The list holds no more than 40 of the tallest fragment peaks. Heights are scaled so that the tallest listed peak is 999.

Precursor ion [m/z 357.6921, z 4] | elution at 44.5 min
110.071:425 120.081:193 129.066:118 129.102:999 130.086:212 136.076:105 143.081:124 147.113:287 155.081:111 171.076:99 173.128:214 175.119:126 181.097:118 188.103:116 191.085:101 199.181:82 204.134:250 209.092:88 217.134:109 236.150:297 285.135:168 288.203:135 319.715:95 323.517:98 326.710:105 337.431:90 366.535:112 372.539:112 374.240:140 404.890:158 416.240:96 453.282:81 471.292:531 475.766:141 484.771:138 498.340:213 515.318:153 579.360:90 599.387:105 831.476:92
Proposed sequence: NTPFHTMKPGLGK
Estimated confidence: 99%
Other candidates: nothing close
Formula: C64H102N18O17S
Monoisotopic mass: 1426.7391 Da
Error: +0.1 ppm
Intensity explained: 66%
Neutral mass: 1426.739 Da
Order not shown by the fragments: N1-T2, T6-M7, G10-L11
Peaks accounted for: imm H at 110.071 | imm F at 120.081 | y1-H2O at 129.102 | y1-NH3 at 130.086 | y1 at 147.113 | PG internal at 155.081 | a2 at 188.103 | y2 at 204.134 | y5^2 at 236.150 | FH internal at 285.135 | y9^3 at 323.517 | y10^3 at 372.539 | y4 at 374.240 | y11^3 at 404.890 | y8^2 at 416.240 | y5 at 471.292 | y9-H2O^2 at 475.766 | y9^2 at 484.771 | y6 at 599.387 | y8 at 831.476

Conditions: The protease here was trypsin. MS2 spectra: HCD, acquired on Orbitrap Exploris 480.